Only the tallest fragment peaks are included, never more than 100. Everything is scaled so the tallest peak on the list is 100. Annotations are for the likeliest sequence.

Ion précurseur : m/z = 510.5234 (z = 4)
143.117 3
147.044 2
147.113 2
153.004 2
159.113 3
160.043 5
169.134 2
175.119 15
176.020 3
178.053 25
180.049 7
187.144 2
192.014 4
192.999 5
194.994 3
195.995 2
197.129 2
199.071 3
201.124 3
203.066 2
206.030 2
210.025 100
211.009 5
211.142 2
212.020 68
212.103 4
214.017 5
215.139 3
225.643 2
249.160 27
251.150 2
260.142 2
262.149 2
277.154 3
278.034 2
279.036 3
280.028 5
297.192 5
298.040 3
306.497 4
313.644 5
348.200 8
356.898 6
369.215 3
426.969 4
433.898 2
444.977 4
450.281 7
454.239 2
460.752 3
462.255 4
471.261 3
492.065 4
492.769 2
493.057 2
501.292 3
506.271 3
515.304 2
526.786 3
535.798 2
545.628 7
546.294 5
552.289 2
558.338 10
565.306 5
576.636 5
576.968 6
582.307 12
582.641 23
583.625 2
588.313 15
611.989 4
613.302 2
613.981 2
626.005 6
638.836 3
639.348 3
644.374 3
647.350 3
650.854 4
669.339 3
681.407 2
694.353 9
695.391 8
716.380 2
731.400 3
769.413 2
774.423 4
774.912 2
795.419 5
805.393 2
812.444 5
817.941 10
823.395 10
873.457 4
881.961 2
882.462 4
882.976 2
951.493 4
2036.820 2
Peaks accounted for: 175.119 = y1, 225.643 = y3^2+, 249.160 = a2, 277.154 = b2, 450.281 = y3, 506.271 = precursor-17^4+, 535.798 = b9-18^2+, 545.628 = y13^3+, 565.306 = y4, 588.313 = y14^3+, 626.005 = y15^3+, 694.353 = y5, 716.380 = y11-17^2+, 774.423 = y12^2+, 795.419 = b13^2+, 805.393 = y6-18, 817.941 = y13^2+, 823.395 = y6, 873.457 = y14-17^2+, 881.961 = y14^2+, 951.493 = y7
Leading candidate: YLQSVRPLMKEEDFKR - 99%
PTMs: none; Molecular formula: C91H147N25O26S; Calculated monoisotopic mass: 2038.0670 Da; Precursor error: -1.2 ppm; Cleavages seen: 10 of 15; Protein: Carnitine O-palmitoyltransferase 1, liver isoform (CPT1A, P50416); Protein positions: 186-201; Organism: Homo sapiens; Observed mass: 2038.064 Da; Residues whose order the peaks leave open: V5-M9, F14-K15

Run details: The study's record names Homo sapiens and Mus musculus. Peptides were generated by digestion with trypsin. These spectra were measured on Q Exactive.